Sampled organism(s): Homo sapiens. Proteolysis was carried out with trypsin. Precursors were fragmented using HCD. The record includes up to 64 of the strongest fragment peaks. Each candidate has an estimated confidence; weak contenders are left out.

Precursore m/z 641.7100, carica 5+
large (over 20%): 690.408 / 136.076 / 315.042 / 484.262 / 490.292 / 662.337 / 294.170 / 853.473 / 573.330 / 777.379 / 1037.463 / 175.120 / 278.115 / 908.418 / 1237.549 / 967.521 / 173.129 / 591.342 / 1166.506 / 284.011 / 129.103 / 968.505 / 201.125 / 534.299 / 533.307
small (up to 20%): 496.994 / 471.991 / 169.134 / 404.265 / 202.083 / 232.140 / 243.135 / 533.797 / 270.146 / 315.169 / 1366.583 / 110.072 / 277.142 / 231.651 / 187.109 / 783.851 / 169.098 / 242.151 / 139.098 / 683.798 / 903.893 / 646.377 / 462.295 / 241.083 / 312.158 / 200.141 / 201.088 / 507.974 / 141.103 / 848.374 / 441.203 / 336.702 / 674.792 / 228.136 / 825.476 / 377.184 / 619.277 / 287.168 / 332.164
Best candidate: RHPVTVYNVSN[+0.9840]LQESLEAEEMDEETKR [possible, 50%]; alternatively RHPVTVYNVSNLQ[+0.9840]ESLEAEEMDEETKR [possible, 45%]
These differ only in where the modification sits.
Organism: Homo sapiens
Peak identities under the best match:
690.41,b(6)
136.08,immonium Y
484.26,b(8)++
490.29,b(4)
294.17,b(2)
853.47,b(7)
573.33,b(5)-H2O
777.38,y(6)
1037.46,y(8)
175.12,y(1)
278.12,internal-YN
908.42,y(7)
1237.55,y(10)
967.52,b(8)
173.13,internal-VT-CO
591.34,b(5)
1166.51,y(9)
201.13,internal-VT
534.30,b(9)++ isotope
533.31,y(4)
404.27,y(3)
243.14,internal-LE
533.80,b(9)++
1366.58,y(11)
110.07,immonium H
277.14,b(2)-NH3
187.11,b(3)-H2O++
783.85,y(13)++
242.15,internal-LQ
683.80,y(11)++
903.89,y(15)-NH3++
462.30,a(4)
201.09,internal-EA
848.37,y(14)++
336.70,b(6)-H2O++
674.79,y(11)-H2O++
825.48,a(7)
377.18,internal-VYN
619.28,y(10)++
287.17,b(5)-H2O++